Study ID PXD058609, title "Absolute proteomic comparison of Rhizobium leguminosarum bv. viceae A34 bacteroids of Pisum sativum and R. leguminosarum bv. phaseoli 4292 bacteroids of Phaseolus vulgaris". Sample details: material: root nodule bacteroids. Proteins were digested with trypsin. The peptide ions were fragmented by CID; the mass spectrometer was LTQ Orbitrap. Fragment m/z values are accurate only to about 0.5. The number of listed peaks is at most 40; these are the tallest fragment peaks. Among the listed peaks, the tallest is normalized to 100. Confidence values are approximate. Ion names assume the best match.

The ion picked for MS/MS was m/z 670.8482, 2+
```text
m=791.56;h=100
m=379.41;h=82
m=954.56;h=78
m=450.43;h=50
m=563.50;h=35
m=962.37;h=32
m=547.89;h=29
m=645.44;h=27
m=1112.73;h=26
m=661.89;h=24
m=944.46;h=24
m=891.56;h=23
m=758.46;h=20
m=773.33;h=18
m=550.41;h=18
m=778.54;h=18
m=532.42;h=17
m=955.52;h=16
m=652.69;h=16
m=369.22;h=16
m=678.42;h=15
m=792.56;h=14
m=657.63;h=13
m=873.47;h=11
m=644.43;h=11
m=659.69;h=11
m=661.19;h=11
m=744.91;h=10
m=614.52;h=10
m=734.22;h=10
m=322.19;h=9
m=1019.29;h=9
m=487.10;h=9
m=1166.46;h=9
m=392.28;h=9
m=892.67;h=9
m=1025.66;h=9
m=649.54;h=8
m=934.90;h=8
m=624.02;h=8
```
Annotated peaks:
y2: 322.19
b4-18: 369.22
y3: 379.41
y4: 450.43
b5-18: 532.42
b5: 550.41
y5: 563.50
y11(2+): 614.52
b6-18: 645.44
prec-18(2+): 661.89
y6: 678.42
b7: 778.54
y7: 791.56
y7 13C: 792.56
b8: 891.56
b8 13C: 892.67
y8: 954.56
y8 13C: 955.52
y9: 1025.66
y10: 1112.73
Match: LDSAYLDIAGFR
Confidence: 95%
Modified residues: none | Chemical formula: C61H93N15O19 | Calculated monoisotopic mass: 1339.6772 Da | Mass error: +3.5 ppm | Share of listed intensity explained: 68% | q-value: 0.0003 | Measured neutral mass: 1339.682 Da | Residues whose order the peaks leave open: F11-R12